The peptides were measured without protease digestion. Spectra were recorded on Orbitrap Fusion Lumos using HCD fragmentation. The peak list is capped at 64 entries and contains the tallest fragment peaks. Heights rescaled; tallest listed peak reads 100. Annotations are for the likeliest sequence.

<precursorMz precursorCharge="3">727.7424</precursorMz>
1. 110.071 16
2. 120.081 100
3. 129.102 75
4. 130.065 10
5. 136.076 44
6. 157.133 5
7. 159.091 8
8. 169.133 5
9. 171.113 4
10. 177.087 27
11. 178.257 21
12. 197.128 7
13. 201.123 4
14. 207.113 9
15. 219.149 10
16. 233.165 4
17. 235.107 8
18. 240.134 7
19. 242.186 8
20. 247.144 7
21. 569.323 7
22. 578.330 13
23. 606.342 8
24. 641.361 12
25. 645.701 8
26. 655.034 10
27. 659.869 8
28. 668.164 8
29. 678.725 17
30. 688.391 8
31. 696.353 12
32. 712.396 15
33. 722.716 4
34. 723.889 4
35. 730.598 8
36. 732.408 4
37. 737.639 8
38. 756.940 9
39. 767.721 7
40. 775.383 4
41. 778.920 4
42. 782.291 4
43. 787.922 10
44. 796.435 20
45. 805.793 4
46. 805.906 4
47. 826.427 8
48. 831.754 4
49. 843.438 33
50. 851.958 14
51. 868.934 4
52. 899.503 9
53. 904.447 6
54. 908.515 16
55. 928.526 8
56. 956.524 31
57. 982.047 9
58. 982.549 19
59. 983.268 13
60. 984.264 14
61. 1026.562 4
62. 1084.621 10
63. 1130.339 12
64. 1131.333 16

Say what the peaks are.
{"y8": 1026.56, "b5": 641.36, "b6 +A": 712.40, "b7 +M": 843.44, "b8 +L": 956.52, "b9 +K": 1084.62, "b10²⁺ +A": 578.33, "b11²⁺ +Y": 659.87, "b12²⁺ +Q": 723.89, "b13²⁺ +Q": 787.92, "b15²⁺ +KL": 908.52, "b16²⁺ +F": 982.05, "y2-H2O": 201.12, "b10-H2O²⁺": 569.32, "b13-H2O²⁺": 778.92, "b15-H2O²⁺": 899.50, "a8": 928.53, "AY-CO internal": 207.11, "FV-CO internal": 219.15, "AY internal": 235.11, "LK internal": 242.19, "FV internal": 247.14, "imm F": 120.08, "imm Y": 136.08, "b16²⁺ iso1": 982.55}

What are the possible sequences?
1) REIIEAMLKAYQQKLFVT (confidence 99%)